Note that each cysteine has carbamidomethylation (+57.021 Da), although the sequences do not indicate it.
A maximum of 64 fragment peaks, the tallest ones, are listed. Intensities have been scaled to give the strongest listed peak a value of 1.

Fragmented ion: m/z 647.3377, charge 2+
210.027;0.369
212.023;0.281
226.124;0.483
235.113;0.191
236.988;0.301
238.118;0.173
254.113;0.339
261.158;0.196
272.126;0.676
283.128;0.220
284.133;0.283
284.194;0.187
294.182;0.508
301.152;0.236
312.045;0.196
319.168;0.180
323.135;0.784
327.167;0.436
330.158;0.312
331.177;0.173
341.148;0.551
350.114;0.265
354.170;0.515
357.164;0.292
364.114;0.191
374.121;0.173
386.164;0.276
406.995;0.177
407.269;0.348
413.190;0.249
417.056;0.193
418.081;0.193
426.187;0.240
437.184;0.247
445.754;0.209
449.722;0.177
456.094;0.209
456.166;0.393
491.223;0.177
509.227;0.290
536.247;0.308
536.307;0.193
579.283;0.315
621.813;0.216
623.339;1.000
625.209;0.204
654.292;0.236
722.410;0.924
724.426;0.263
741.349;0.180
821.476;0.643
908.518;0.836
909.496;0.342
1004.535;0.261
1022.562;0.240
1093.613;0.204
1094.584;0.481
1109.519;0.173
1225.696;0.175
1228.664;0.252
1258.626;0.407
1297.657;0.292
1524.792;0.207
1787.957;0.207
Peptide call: EAANSVVSEIFK
Probability correct: 0.99
Precursor error: -0.3 ppm
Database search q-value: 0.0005
Protein: Altered inheritance of mitochondria protein 23, mitochondrial (AIM23, P47015)
Residues whose order the peaks leave open: E1-A3, F11-K12
Identified fragments:
210.027;0.369 none
212.023;0.281 none
226.124;0.483 none
235.113;0.191 none
236.988;0.301 none
238.118;0.173 none
254.113;0.339 b3-H2O
261.158;0.196 none
272.126;0.676 b3
283.128;0.220 none
284.133;0.283 none
284.194;0.187 none
294.182;0.508 y2
301.152;0.236 int NSV
312.045;0.196 none
319.168;0.180 none
323.135;0.784 none
327.167;0.436 none
330.158;0.312 none
331.177;0.173 none
341.148;0.551 none
350.114;0.265 none
354.170;0.515 none
357.164;0.292 none
364.114;0.191 none
374.121;0.173 none
386.164;0.276 b4
406.995;0.177 none
407.269;0.348 y3
413.190;0.249 none
417.056;0.193 none
418.081;0.193 none
426.187;0.240 none
437.184;0.247 none
445.754;0.209 y8-H2O^2+
449.722;0.177 none
456.094;0.209 none
456.166;0.393 b5-NH3
491.223;0.177 none
509.227;0.290 none
536.247;0.308 none
536.307;0.193 y4
579.283;0.315 none
621.813;0.216 none
623.339;1.000 y5
625.209;0.204 none
654.292;0.236 none
722.410;0.924 y6
724.426;0.263 none
741.349;0.180 b8-NH3
821.476;0.643 y7
908.518;0.836 y8
909.496;0.342 none
1004.535;0.261 y9-H2O
1022.562;0.240 y9
1093.613;0.204 none
1094.584;0.481 none
1109.519;0.173 none
1225.696;0.175 none
1228.664;0.252 none
1258.626;0.407 none
1297.657;0.292 none
1524.792;0.207 none
1787.957;0.207 none

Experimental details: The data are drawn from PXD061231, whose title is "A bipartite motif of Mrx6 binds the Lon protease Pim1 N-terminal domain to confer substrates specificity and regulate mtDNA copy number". The material is from Saccharomyces cerevisiae. The sample: material: mitochondria. The protease used was trypsin. Instrument | impact II. Fragment peaks have been charge-reduced to 1+ wherever their charge could be determined.